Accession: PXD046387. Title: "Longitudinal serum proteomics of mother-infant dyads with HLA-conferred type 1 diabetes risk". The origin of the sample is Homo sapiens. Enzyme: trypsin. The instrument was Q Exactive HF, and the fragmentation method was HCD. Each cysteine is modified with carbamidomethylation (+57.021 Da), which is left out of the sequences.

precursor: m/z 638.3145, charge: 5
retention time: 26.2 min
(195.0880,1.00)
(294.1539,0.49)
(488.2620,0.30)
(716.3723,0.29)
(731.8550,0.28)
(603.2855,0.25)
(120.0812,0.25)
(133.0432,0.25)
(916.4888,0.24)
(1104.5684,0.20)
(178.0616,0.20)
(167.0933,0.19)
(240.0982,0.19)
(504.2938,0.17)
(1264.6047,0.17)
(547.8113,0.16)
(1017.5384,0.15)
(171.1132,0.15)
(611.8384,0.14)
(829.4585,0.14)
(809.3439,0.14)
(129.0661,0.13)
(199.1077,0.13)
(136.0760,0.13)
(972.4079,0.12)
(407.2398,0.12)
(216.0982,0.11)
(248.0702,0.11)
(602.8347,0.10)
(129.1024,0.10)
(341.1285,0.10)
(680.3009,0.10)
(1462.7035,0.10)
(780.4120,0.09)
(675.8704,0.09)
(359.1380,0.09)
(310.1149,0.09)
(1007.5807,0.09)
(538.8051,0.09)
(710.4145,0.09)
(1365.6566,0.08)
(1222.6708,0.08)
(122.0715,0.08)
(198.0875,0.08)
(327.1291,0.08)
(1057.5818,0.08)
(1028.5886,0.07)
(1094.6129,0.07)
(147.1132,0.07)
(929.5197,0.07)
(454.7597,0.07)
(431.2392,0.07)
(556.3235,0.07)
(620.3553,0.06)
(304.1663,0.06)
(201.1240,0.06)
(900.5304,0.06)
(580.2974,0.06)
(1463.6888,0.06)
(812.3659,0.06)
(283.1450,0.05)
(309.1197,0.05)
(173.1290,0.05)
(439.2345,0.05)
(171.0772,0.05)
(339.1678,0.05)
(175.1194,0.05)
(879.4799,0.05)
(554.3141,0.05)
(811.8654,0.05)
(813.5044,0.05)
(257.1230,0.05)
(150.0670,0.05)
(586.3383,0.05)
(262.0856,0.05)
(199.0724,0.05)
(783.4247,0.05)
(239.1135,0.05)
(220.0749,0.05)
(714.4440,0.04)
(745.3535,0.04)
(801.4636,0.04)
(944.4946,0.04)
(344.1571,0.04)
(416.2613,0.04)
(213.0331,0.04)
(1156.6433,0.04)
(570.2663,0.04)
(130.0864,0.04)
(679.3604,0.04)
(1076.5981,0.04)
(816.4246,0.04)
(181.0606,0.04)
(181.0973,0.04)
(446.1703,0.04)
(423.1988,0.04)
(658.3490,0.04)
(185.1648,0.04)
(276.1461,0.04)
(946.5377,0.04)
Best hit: GHVLFRPTVSQQQSCPTCSTSLLN(+0.98)GHFK 99%
Mods: deamidation on N24
Formula: C137H215N41O43S2
Monoisotopic mass: 3186.5339 Da
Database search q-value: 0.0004
Protein: Inter-alpha-trypsin inhibitor heavy chain H1 (ITIH1, P19827)
Species: Homo sapiens
Stretches of unproven order: G1-H2, P7-T8, Q13-S14, H26-F27
Labelled peaks: 120.0812: F immonium; 129.1024: y1-H2O+; 130.0864: y1-NH3+; 133.0432: C(cam) immonium; 147.1132: y1+; 167.0933: a2+; 171.1132: PT-CO internal; 173.1290: TV-CO internal; 181.0973: PT-H2O internal; 195.0880: b2+; 198.0875: SQ-H2O internal; 199.1077: PT internal; 201.1240: TV internal; 216.0982: SQ internal; 220.0749: SC-CO internal; 248.0702: SC internal; 257.1230: QQ internal; 262.0856: TC internal; 276.1461: b3-H2O+; 294.1539: b3+; 310.1149: N(+0.98)GH internal; 341.1285: CPT-H2O internal; 344.1571: SQQ internal; 359.1380: CPT internal; 407.2398: b4+; 423.1988: LN(+0.98)GH internal; 431.2392: y3+; 446.1703: SCPT internal; 454.7597: b8++; 488.2620: y4+; 504.2938: b9++; 538.8051: b10-H2O++; 547.8113: b10++; 554.3141: b5+; 602.8347: b11-H2O++; 603.2855: y5+; 611.8384: b11++; 675.8704: b12++; 710.4145: b6+; 716.3723: y6+; 731.8550: y13++; 783.4247: b14++; 811.8654: y14++; 812.3659: y14++ isotope; 829.4585: y7+; 916.4888: y8+; 1007.5807: b9+; 1017.5384: y9+; 1076.5981: b10-H2O+; 1094.6129: b10+; 1104.5684: y10+; 1222.6708: b11+; 1264.6047: y11+; 1365.6566: y12+; 1462.7035: y13+